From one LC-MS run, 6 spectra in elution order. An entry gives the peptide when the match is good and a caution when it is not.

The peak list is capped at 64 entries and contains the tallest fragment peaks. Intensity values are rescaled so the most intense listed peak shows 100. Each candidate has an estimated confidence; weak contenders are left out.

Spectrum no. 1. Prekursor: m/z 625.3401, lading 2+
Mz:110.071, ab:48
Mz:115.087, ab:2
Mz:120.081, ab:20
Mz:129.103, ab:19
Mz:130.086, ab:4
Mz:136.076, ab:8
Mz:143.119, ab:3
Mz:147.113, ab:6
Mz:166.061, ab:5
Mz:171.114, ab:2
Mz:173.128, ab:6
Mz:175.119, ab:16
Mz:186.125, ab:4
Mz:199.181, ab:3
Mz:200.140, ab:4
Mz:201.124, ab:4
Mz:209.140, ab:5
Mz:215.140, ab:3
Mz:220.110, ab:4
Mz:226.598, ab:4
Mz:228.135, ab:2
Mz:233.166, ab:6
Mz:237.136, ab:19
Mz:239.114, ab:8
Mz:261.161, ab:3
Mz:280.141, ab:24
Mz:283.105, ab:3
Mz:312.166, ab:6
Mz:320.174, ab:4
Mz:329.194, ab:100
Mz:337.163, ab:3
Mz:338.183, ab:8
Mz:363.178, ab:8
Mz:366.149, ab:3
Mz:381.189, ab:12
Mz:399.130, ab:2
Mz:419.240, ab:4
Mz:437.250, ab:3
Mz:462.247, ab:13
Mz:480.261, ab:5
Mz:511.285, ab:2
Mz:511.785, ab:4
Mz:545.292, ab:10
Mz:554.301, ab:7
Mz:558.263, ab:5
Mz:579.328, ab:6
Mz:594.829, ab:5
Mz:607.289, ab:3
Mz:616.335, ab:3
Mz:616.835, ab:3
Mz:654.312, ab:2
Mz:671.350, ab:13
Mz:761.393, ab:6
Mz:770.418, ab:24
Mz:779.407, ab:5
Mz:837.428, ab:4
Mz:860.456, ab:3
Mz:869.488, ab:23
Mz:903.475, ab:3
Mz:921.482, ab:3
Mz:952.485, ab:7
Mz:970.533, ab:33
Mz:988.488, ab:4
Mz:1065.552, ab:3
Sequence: [+43.0058]-VHTVVLNDPGR, probability 90%
Mods: carbamylation on the N-terminus
Calculated monoisotopic mass: 1248.6575 Da
Precursor mass error: +6.5 ppm
Bond coverage: 8 of 10
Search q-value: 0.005
Ions assigned: y3 (329.194) | immonium H (110.071) | y9 (970.533) | b2 (280.141) | y7 (770.418) | y8 (869.488) | y1 (175.119) | b4-H2O (462.247) | y6 (671.350) | b3 (381.189) | y10-H2O^2 (545.292) | b3-H2O (363.178) | internal-HT (239.114) | internal-HTV (338.183) | y10^2 (554.301) | y3-NH3 (312.166) | b5 (579.328) | internal-TV-CO (173.128) | b4 (480.261) | y5 (558.263) | internal-TV (201.124) | internal-LN-CO (200.140) | internal-HTV-H2O (320.174) | precursor-H2O^2+i (616.835) | b8 (921.482) | b8-H2O (903.475) | precursor-H2O^2 (616.335) | internal-HTVV (437.250) | a1 (115.087) | internal-LN (228.135)

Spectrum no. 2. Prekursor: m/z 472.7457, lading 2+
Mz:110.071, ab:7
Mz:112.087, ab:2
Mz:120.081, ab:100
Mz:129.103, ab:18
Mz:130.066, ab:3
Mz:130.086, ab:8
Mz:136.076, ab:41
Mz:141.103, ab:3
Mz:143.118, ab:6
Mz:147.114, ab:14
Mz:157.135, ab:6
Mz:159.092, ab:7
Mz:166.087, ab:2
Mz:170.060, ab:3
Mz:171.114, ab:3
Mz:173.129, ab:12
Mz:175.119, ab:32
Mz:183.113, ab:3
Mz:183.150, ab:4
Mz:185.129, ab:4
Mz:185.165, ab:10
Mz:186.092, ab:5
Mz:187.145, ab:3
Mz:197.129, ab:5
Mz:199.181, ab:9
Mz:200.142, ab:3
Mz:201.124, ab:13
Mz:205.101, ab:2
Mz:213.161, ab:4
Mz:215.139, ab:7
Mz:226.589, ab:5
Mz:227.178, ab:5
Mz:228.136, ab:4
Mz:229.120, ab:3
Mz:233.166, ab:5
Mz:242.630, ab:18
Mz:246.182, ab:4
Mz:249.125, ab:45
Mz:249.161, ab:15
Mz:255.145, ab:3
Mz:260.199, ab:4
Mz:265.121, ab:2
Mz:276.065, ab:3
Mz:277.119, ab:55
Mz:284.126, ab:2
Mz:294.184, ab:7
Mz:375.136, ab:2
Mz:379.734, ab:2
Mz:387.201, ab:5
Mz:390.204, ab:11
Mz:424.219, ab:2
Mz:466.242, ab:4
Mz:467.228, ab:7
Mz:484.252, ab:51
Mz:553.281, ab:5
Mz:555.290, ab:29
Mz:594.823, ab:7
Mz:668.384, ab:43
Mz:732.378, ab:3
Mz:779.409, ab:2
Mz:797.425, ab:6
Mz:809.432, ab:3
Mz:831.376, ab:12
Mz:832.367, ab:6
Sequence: FELAPPDR, probability 99%
Mods: none
Calculated monoisotopic mass: 943.4763 Da
Precursor mass error: +0.5 ppm
Bond coverage: 6 of 7
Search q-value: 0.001
Ions assigned: immonium F (120.081) | b2 (277.119) | y4 (484.252) | a2 (249.125) | y1 (175.119) | y5 (555.290) | y4^2 (242.630) | b3 (390.204) | y4-NH3 (467.228) | internal-LA-CO (157.135) | y7 (797.425) | y3 (387.201) | internal-LA (185.129) | y4-H2O (466.242) | y7-H2O (779.409) | immonium R-NH3 (112.087)

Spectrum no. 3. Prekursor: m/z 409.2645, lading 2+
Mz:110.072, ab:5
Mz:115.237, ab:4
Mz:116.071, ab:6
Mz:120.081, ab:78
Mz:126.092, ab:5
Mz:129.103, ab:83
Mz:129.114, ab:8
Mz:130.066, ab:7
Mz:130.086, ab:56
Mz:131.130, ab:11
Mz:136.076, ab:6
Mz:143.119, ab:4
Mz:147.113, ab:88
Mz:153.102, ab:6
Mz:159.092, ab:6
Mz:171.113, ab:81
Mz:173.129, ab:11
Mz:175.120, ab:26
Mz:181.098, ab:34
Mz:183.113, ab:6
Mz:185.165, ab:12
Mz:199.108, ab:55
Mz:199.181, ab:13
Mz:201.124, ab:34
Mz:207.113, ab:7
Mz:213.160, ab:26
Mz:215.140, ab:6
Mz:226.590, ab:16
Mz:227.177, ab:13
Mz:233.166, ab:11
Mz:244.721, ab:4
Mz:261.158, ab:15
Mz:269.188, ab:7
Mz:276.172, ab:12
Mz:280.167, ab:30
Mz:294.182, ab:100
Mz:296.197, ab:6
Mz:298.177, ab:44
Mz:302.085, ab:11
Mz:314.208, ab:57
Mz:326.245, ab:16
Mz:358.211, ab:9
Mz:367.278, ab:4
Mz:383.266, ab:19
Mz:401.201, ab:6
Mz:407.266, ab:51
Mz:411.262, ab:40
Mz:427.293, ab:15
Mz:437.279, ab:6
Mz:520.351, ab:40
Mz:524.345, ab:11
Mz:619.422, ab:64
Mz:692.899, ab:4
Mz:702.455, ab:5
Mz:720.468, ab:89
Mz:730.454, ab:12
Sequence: PTVIIFK, probability 99%
Mods: none
Calculated monoisotopic mass: 816.5109 Da
Precursor mass error: +4.3 ppm
Bond coverage: 6 of 6
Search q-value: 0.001
Ions assigned: y2 (294.182) | y6 (720.468) | y1 (147.113) | y1-H2O (129.103) | a2 (171.113) | immonium F (120.081) | y5 (619.422) | internal-TVI (314.208) | y1-NH3 (130.086) | b2 (199.108) | y3 (407.266) | b3 (298.177) | b4 (411.262) | y4 (520.351) | b2-H2O (181.098) | internal-TV (201.124) | b3-H2O (280.167) | internal-VI (213.160) | a4 (383.266) | internal-VII (326.245) | internal-TVII (427.293) | internal-IF (261.158) | internal-II (227.177) | internal-II-CO (199.181) | y2-H2O (276.172) | internal-VI-CO (185.165) | internal-IF-CO (233.166) | internal-TV-CO (173.129) | b5 (524.345) | internal-TVI-H2O (296.197) | internal-TV-H2O (183.113) | y6-H2O (702.455)

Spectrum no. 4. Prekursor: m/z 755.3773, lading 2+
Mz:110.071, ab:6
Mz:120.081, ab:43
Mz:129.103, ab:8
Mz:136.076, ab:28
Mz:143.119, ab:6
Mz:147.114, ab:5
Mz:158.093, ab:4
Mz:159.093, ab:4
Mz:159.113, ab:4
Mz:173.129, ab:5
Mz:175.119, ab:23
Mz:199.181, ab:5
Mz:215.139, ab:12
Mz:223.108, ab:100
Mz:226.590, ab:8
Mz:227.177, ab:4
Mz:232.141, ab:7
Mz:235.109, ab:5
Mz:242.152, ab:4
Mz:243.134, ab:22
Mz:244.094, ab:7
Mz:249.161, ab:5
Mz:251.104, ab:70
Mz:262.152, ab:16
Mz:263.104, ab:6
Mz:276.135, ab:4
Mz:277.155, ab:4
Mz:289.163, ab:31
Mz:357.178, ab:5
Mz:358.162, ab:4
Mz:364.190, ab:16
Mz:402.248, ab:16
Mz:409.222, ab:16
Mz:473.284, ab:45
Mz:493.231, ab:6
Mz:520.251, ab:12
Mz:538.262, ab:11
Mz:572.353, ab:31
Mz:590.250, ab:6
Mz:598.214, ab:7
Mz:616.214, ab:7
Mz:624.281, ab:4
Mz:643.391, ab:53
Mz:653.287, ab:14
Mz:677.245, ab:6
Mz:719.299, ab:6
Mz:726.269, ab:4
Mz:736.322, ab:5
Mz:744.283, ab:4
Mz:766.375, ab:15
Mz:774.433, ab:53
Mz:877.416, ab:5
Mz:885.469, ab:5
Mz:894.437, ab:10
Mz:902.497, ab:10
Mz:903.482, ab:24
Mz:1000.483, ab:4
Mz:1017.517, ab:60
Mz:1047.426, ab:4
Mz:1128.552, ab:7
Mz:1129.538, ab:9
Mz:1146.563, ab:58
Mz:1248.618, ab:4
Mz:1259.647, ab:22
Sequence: SYLENQ[+0.9840]MAVALGGR, probability 90% / SYLEN[+0.9840]QMAVALGGR, probability 5%
Mods: deamidation on Q6
Calculated monoisotopic mass: 1508.7293 Da
Precursor mass error: +7.1 ppm
Bond coverage: 12 of 13
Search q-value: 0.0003
Ions assigned, taking the likeliest candidate: a2 (223.108) | b2 (251.104) | y10 (1017.517) | y11 (1146.563) | y7 (643.391) | y8 (774.433) | y5 (473.284) | y6 (572.353) | y3 (289.163) | immonium Y (136.076) | y9 (903.482) | y1 (175.119) | y12 (1259.647) | internal-LE (243.134) | b3 (364.190) | y4 (402.248) | internal-LE-CO (215.139) | y11-NH3 (1129.538) | y11-H2O (1128.552) | y2 (232.141) | internal-EN (244.094) | b5-NH3 (590.250) | b4 (493.231) | internal-YL-CO (249.161) | internal-LEN (357.178) | b6 (736.322) | internal-AVA (242.152) | y10-NH3 (1000.483) | y1-NH3 (158.093) | internal-YL (277.155)

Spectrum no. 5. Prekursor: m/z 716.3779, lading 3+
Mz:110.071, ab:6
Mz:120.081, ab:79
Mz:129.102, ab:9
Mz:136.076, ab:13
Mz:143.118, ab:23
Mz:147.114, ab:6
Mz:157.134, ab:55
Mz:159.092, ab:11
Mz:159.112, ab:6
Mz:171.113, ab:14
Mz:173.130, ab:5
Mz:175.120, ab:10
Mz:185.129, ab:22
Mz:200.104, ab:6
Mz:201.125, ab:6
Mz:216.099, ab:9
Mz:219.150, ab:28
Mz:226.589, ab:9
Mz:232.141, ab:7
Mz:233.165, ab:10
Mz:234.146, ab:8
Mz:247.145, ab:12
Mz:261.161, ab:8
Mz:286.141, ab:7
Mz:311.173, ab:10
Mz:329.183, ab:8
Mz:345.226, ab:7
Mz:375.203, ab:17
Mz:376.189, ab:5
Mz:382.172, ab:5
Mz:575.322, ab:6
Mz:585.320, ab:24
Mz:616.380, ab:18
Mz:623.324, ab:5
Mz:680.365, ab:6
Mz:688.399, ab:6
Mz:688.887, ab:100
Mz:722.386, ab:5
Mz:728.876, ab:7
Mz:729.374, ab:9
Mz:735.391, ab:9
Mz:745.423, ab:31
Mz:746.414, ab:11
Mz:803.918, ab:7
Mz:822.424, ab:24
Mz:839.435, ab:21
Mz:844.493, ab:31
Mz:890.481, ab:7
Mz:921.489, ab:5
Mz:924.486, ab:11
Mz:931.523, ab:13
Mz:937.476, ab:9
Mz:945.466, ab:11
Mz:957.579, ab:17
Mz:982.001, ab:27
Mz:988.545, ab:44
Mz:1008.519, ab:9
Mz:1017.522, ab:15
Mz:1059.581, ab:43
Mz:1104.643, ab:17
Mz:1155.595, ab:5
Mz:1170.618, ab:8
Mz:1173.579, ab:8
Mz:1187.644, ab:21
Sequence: IAN[+0.9840]GLADDPPRPLIMWNPR, probability 90%
Mods: deamidation on N3
Calculated monoisotopic mass: 2146.0993 Da
Precursor mass error: +5.8 ppm
Bond coverage: 7 of 18
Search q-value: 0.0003
Ions assigned: y11^2 (688.887) | a2 (157.134) | y17^2 (982.001) | b2 (185.129) | y14^2 (839.435) | y18^2 (1017.522) | y16^2 (924.486) | immonium W (159.092) | y1 (175.120) | y18-H2O^2 (1008.519) | y13^2 (803.918) | internal-N[+0.9840]GL (286.141)

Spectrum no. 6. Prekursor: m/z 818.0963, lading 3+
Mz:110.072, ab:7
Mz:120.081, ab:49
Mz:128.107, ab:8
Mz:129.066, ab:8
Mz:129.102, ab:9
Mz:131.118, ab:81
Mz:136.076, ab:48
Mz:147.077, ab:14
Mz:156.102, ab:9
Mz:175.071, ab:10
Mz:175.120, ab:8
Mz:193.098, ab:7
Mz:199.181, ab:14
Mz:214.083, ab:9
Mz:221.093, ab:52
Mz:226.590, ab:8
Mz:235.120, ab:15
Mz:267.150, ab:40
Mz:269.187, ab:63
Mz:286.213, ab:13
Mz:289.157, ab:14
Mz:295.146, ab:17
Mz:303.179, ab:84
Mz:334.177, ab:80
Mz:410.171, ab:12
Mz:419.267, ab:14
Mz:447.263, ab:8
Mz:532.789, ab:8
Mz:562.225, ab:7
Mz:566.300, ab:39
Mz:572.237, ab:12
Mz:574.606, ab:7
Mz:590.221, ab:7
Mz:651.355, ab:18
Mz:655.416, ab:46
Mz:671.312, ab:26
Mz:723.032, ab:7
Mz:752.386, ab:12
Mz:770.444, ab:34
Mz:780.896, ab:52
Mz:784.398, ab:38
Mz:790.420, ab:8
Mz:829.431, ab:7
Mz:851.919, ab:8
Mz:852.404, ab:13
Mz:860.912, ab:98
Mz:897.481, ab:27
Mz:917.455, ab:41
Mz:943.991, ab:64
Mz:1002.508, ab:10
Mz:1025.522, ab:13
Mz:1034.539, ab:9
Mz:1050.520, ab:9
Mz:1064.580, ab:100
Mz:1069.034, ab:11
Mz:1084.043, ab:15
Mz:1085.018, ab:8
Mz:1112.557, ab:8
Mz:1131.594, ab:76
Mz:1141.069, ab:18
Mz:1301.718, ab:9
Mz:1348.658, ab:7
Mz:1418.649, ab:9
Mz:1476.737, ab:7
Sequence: unidentified

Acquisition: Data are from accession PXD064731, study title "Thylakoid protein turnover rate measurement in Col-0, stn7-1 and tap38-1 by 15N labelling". Organism(s): Arabidopsis thaliana. Thylakoid proteins reduced (TCEP), alkylated (iodoacetamide), trypsin in-solution digest, C18 desalting; nano-LC (Ultimate 3000, PepMap C18) on Orbitrap Exploris 240 with a long acetonitrile gradient; 15N metabolic labelling for turnover. Conditions of this sample: strain: Col-0; genotype: wild type; treatment: 15N metabolic labelling. Enzyme: trypsin. Fragmentation: HCD; instrument: Orbitrap Exploris 240.